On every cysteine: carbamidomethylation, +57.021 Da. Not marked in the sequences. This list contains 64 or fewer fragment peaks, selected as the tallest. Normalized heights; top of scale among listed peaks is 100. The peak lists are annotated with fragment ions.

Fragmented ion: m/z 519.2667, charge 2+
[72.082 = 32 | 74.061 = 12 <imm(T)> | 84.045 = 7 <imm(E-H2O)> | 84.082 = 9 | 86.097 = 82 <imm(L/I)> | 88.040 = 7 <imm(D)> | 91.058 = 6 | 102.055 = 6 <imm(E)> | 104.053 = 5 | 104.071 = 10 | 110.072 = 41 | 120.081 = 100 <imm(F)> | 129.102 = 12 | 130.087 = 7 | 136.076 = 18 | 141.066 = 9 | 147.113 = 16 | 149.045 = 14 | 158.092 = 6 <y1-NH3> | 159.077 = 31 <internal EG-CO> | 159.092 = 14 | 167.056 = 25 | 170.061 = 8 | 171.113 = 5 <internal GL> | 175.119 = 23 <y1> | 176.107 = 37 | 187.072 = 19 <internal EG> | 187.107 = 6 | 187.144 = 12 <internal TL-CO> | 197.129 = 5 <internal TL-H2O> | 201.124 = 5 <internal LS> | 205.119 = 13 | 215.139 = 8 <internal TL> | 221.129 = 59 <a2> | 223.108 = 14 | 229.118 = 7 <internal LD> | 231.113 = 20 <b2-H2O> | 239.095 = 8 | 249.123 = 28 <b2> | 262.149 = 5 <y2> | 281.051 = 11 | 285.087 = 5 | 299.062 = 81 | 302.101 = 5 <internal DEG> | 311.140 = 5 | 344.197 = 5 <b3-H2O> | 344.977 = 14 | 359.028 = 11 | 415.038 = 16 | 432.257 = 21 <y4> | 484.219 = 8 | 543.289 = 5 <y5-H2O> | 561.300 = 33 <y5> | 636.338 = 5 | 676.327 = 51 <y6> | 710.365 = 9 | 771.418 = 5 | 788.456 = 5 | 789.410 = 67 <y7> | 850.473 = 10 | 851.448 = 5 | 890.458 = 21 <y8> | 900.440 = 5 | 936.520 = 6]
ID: FTLDEGLSR
Probability correct: 0.99
Could also be: -
Modifications: none | Molecular formula: C45H72N12O16 | Theoretical neutral mass: 1036.5189 Da | Backbone bonds with an ion: 7 of 8 | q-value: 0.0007 | Precursor neutral mass: 1036.519 Da | Residues whose order the peaks leave open: G6-L7

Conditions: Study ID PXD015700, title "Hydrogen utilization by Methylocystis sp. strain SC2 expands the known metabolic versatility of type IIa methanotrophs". Organism of origin: Methylocystis hydrogenophila. Experimental condition: strain: SC2; material: cells. enzyme=trypsin. Data acquired on Q Exactive.